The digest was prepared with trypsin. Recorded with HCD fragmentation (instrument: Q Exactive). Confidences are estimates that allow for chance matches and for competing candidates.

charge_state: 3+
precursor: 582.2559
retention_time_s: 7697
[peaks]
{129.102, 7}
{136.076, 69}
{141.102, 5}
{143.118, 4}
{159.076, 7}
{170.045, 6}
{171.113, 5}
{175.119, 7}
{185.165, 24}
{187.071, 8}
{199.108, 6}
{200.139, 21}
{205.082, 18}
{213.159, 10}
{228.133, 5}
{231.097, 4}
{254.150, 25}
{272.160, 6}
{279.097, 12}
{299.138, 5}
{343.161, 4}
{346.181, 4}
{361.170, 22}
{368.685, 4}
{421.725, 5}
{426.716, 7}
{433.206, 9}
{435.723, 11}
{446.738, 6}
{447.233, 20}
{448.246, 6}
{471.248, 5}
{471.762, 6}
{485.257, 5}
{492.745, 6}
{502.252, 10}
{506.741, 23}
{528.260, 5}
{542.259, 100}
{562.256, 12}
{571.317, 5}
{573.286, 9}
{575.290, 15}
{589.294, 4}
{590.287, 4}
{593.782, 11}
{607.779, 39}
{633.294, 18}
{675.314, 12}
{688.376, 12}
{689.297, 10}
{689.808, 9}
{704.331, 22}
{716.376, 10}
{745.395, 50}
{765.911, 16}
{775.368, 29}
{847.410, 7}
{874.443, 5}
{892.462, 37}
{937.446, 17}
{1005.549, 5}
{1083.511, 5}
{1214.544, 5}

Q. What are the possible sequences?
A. (pyro)-QRPHPHEFAMYYDA
Posterior probability: 99%

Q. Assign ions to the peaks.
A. 136.076 is immonium Y, 187.071 is y2-H2O, 205.082 is y2, 368.685 is b6^2, 433.206 is b7^2, 502.252 is b4, 506.741 is b8^2, 542.259 is b9^2, 607.779 is b10^2, 1083.511 is b9, 1214.544 is b10

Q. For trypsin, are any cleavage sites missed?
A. It has none.

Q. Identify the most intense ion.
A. Peak m/z 542.259 -> b9^2: the first 9 residues (QRPHPHEFA), charge 2+.

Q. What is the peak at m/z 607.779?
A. m/z 607.779 is b10^2: the first 10 residues (QRPHPHEFAM), charge 2+.

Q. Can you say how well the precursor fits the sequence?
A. Calculated m/z: 582.2561; error: -0.3 ppm.